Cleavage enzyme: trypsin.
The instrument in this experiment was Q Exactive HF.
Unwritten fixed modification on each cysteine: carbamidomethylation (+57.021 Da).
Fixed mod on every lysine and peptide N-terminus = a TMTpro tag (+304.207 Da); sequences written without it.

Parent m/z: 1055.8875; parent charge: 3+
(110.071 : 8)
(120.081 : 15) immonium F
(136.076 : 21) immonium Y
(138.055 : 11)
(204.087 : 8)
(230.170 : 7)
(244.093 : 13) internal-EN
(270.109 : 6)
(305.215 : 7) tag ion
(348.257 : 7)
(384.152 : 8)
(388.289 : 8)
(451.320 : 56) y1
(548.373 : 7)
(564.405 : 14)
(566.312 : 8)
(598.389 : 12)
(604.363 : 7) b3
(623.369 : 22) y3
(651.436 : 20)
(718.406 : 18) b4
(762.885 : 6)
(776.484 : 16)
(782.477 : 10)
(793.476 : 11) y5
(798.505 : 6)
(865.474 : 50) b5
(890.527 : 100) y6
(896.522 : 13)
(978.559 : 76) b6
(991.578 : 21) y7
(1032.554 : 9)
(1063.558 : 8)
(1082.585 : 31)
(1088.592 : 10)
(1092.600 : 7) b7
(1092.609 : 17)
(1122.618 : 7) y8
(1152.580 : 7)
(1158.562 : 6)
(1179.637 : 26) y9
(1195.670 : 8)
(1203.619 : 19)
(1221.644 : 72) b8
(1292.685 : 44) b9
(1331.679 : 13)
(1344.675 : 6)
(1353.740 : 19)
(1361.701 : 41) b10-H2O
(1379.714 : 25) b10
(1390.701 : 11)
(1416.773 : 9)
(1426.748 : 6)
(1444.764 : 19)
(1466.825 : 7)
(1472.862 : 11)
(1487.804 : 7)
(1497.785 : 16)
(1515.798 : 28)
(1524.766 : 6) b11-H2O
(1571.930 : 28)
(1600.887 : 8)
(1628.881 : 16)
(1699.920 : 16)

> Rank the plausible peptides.
GIENFINEASYMSILGMTPGLGDK (almost certain, 99%)

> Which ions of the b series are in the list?
b3, b4, b5, b6, b7, b8, b9 and b10.